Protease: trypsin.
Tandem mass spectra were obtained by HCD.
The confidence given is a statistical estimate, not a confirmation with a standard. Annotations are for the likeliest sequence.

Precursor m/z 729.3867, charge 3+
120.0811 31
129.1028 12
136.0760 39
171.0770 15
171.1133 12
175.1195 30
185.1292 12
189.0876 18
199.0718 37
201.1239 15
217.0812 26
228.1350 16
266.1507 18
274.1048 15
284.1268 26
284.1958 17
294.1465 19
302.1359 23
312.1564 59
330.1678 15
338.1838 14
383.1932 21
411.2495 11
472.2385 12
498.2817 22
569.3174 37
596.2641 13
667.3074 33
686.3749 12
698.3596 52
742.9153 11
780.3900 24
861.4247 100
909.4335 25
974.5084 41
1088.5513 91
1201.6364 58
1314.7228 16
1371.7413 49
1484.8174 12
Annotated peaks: 136.08 [Y immonium] | 171.11 [int. LG] | 175.12 [y1] | 185.13 [int. LA] | 189.09 [a2] | 199.07 [b2-H2O] | 201.12 [int. SL] | 217.08 [b2] | 228.14 [int. LN] | 274.10 [int. ASD] | 284.13 [int. SDV-H2O] | 284.20 [int. LGL] | 302.14 [int. SDV] | 312.16 [b3-H2O] | 330.17 [b3] | 383.19 [b4-H2O] | 411.25 [y3] | 498.28 [y4] | 569.32 [y5] | 686.37 [y12²⁺] | 698.36 [y6] | 742.92 [y13²⁺] | 861.42 [y7] | 974.51 [y8] | 1088.55 [y9] | 1201.64 [y10] | 1314.72 [y11] | 1371.74 [y12] | 1484.82 [y13]
Top candidate: ESLASDVLGLLNLYEASHVR (99%)
Chemical formula: C96H156N26O32
Monoisotopic mass: 2185.1379 Da
Error: +0.2 ppm
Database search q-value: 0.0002